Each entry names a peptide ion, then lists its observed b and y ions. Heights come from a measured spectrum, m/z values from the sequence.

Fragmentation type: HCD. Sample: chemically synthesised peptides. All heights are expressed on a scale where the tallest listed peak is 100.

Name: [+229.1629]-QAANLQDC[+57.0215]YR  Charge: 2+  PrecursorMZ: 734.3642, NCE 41
175.12;41 = y1
338.18;13 = y2
358.23;61 = b1
429.27;40 = b2
498.21;100 = y3
500.30;35 = b3
613.24;7 = y4
614.35;80 = b4
727.43;26 = b5
741.30;10 = y5
854.38;7 = y6
855.49;10 = b6
968.43;11 = y7
970.52;28 = b7
1039.46;19 = y8
1110.50;38 = y9
1130.55;2 = b8

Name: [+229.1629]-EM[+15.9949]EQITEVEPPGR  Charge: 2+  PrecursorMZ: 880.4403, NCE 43
175.12;16 = y1
232.14;3 = y2
329.19;10 = y3
359.21;23 = b1
426.25;100 = y4
506.25;2 = b2
555.29;3 = y5
635.29;2 = b3
654.36;6 = y6
763.35;4 = b4
783.40;4 = y7
876.43;1 = b5
884.45;3 = y8
997.53;2 = y9
1106.52;1 = b7
1125.59;2 = y10
1254.63;2 = y11

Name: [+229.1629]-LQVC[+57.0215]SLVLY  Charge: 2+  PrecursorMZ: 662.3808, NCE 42
182.08;12 = y1
295.17;9 = y2
343.25;17 = b1
471.31;66 = b2
570.38;40 = b3
730.41;42 = b4
817.44;100 = b5
930.53;41 = b6
1029.60;8 = b7

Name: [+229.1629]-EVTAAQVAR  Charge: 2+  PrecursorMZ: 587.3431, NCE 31
175.12;95 = y1
246.16;5 = y2
359.21;55 = b1
458.28;38 = b2
544.32;7 = y5
559.33;24 = b3
615.36;7 = y6
630.37;45 = b4
701.40;50 = b5
716.40;50 = y7
815.47;79 = y8
829.46;100 = b6
928.53;42 = b7
999.57;55 = b8

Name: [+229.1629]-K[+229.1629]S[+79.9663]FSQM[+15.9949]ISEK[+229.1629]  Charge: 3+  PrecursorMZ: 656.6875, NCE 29
294.22;18 = b1^2
376.28;43 = y1
377.72;53 = b2^2
426.74;3 = y5^2
451.25;25 = b3^2
494.77;18 = b4^2
505.32;28 = y2
558.80;31 = b5^2
587.43;4 = b1
592.35;100 = y3
632.31;36 = b6^2
688.86;19 = b7^2
705.43;40 = y4
852.47;7 = y5
980.53;6 = y6
1067.56;7 = y7
1214.63;8 = y8

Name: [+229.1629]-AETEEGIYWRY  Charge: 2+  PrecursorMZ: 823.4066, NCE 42
182.08;3 = y1
301.21;29 = b1
338.18;10 = y2
430.25;38 = b2
524.26;12 = y3
531.30;21 = b3
660.34;37 = b4
687.32;3 = y4
789.38;31 = b5
800.41;3 = y5
846.40;100 = b6
857.43;18 = y6
959.49;28 = b7
986.47;8 = y7
1122.55;5 = b8
1308.63;6 = b9

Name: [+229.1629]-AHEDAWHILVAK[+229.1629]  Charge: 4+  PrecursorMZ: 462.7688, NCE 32
219.64;8 = b2^2
224.16;1 = y2^2
273.69;2 = y3^2
284.16;5 = b3^2
301.21;6 = b1
341.67;13 = b4^2
359.51;39 = b7^3
376.28;30 = y1
377.19;10 = b5^2
397.20;14 = b8^3
434.90;7 = b9^3
438.27;13 = b2
447.31;86 = y2
455.31;2 = y6^2
470.23;9 = b6^2
538.76;100 = b7^2
546.38;80 = y3
567.31;1 = b3
595.30;14 = b8^2
641.38;2 = y9^2
651.84;4 = b9^2
659.47;51 = y4
682.34;6 = b4
705.90;1 = y10^2
753.37;14 = b5
772.55;6 = y5
939.45;42 = b6

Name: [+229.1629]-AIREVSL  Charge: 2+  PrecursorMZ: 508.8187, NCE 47
132.10;44 = y1
219.13;45 = y2
301.21;100 = b1
350.22;37 = b4^2
399.76;7 = b5^2
414.29;84 = b2
443.27;10 = b6^2
603.35;14 = y5
699.44;3 = b4
716.43;8 = y6

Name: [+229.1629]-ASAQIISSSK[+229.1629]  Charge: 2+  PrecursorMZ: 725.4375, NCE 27
301.21;49 = b1
376.28;32 = y1
388.24;35 = b2
459.28;39 = b3
463.31;27 = y2
550.34;36 = y3
587.34;80 = b4
637.37;100 = y4
700.42;99 = b5
750.46;100 = y5
813.50;74 = b6
863.54;45 = y6
900.54;22 = b7
987.57;12 = b8
991.60;43 = y7
1062.64;25 = y8
1074.60;15 = b9
1149.67;57 = y9

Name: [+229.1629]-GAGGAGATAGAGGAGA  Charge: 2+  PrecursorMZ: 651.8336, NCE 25
147.08;39 = y2
218.11;43 = y3
275.14;29 = y4
332.16;46 = y5
460.22;43 = y7
671.37;43 = b7
843.45;100 = b9
971.51;61 = b11
1028.53;54 = b12
1085.55;46 = b13
1156.59;7 = b14

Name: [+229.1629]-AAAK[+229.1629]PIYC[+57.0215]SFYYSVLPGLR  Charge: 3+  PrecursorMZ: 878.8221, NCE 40
175.12;88 = y1
288.20;9 = y2
301.21;76 = b1
345.22;5 = y3
372.24;68 = b2
400.77;97 = b4^2
442.28;100 = y4
443.28;75 = b3
449.30;19 = b5^2
505.84;83 = b6^2
555.36;32 = y5
587.37;54 = b7^2
654.43;19 = y6
667.39;58 = b8^2
710.90;87 = b9^2
741.46;53 = y7
784.44;76 = b10^2
800.54;39 = b4
865.97;41 = b11^2
904.53;56 = y8
947.50;11 = b12^2
991.02;9 = b13^2
1010.68;13 = b6
1067.59;56 = y9
1096.59;7 = y16^2
1132.11;6 = y17^2
1167.63;7 = y18^2
1214.66;29 = y10
1230.67;6 = b18^2
1301.69;43 = y11
1333.77;6 = b8
1461.72;35 = y12
1624.78;29 = y13
1737.87;7 = y14
1834.92;43 = y15

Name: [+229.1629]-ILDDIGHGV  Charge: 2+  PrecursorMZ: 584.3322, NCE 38
175.11;3 = y2
312.17;52 = y3
343.25;30 = b1
369.19;15 = y4
456.34;12 = b2
482.27;9 = y5
497.28;18 = b7^2
525.79;17 = b8^2
571.37;25 = b3
597.30;2 = y6
686.39;100 = b4
799.48;22 = b5
825.41;1 = y8
856.50;86 = b6